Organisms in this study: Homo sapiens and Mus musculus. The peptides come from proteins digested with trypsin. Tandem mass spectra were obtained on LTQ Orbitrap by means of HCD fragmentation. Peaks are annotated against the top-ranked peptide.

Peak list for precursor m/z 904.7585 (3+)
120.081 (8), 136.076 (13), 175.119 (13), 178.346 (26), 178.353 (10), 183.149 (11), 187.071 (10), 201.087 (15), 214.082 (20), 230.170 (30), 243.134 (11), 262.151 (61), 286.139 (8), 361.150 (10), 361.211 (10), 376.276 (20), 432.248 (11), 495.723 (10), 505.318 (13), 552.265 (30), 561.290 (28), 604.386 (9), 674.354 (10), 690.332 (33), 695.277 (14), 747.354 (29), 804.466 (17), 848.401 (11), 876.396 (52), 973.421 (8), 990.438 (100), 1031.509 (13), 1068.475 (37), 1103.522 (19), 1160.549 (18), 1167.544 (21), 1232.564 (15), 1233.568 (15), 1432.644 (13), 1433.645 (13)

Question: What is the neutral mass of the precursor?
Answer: 2711.254 Da, where the mass equals 3 times (m/z − 1.00728).

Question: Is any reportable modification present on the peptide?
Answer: Yes, a TMT 6/10/11-plex tag on the N-terminus and carbamidomethylation on C18.

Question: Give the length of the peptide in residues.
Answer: The peptide has 22 residues.

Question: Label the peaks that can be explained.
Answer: b7 (990.438); y2 (262.151); b6 (876.396); y9 (1068.475); b4 (690.332); intact tag (230.170); b5 (747.354); b3 (561.290); y10 (1167.544); b8 (1103.522); b9 13C (1233.568); b9 (1232.564); AE internal (201.087); y6 (695.277); b11 13C (1433.645); y1 (175.119); imm Y (136.076); b11 (1432.644); LE internal (243.134); b2 (432.248); a6 (848.401); EG internal (187.071); b1 (361.211); b7-NH3 (973.421)

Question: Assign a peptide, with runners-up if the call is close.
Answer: (tmt)-MAEEGENLEAEIVYPITC(cam)GDSR
ID confidence: 99%
Competing matches: none in contention

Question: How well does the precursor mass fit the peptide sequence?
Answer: Referenced to the computed m/z of 904.7613, the error is -3.1 ppm.

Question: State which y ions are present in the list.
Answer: y1, y2, y6, y9 and y10.

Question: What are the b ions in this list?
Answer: b1, b2, b3, b4, b5, b6, b7, b8, b9 and b11.